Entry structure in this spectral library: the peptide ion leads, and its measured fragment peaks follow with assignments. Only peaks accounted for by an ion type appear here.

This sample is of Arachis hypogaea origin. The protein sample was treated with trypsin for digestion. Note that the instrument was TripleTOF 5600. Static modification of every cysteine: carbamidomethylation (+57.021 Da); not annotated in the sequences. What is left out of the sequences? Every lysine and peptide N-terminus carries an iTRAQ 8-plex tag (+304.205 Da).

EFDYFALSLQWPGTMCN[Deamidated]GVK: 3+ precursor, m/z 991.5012
136.078:31[Y immonium] 159.093:45[W immonium] 434.253:39[b1] 451.316:100[y1] 607.413:32[y3] 696.364:28[b3] 722.442:24[y4] 841.409:72[b4-H2O] 859.401:46[b4] 1006.488:35[b5]
1013.510:27[y6] 1077.509:35[b6] 1190.612:58[b7] 1259.602:28[b8-H2O] 1268.640:66[y9]
How sure: 0.99